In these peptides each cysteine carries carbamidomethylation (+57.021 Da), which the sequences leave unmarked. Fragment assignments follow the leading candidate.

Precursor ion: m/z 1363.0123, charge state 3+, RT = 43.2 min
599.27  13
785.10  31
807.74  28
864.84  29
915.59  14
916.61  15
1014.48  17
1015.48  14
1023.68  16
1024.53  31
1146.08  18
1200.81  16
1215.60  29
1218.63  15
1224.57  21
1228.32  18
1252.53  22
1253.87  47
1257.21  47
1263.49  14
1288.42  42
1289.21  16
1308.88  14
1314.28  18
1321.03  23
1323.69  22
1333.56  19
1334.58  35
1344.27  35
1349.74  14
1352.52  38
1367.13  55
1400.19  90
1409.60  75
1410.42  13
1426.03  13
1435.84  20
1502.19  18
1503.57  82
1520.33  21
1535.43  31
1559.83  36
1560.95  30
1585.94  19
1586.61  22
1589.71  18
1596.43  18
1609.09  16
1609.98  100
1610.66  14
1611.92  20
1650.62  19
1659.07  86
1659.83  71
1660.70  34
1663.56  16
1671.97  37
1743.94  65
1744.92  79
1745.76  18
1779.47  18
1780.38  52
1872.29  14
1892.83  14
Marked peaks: 1659.07 (y31(2+)); 1409.60 (y26(2+)); 1743.94 (y33(2+)); 1288.42 (y24(2+)); 1352.52 (y25(2+) or b26(2+)); 1671.97 (b32(2+)); 1559.83 (y29(2+)); 807.74 (y15(2+)); 1586.61 (b30(2+)); 1252.53 (y23(2+) or b13-18); 1224.57 (y35(3+)); 1502.19 (y28(2+)); 1779.47 (y34(2+)); 1014.48 (y10); 1023.68 (y19(2+)); 1872.29 (b36(2+)); 915.59 (y9); 1015.48 (y10 M+1)
Top hit: EGDDLAGIVVDSVLEASQNEGFDLNDRDVVGITEAVVAR
Certainty: highly likely, 90%
Other contenders: none in contention
Modifications: none
Theoretical neutral mass: 4086.0029 Da
Precursor error: +3.0 ppm
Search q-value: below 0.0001
Neutral mass: 4086.015 Da
Stretches of unproven order: E1-D4, G7-I8, S12-V13, L14-E15, A16-E20, G21-L24, N25-V29, G31-I32, T33-V36, V37-R39

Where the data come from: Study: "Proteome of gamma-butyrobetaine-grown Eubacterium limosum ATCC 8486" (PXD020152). The sample was taken from Eubacterium limosum. Cells lysed (RIPA, urea/thiourea), TCA precipitated, reduced, alkylated, trypsin digested; online 2D LC (high-pH C18 in 8 fractions, then low-pH C18) on Orbitrap Fusion, data-dependent MS/MS. Recorded for this sample: strain: ATCC 8486; genome: CP019962.1; material: cells; treatment: gamma-butyrobetaine as growth substrate; dose: 50 mM; medium: defined anaerobic low salt medium. Proteins were cut into peptides with trypsin. The mass spectrometer used for acquisition was Orbitrap Fusion. Low-resolution MS/MS; allow 0.5 m/z on fragment masses.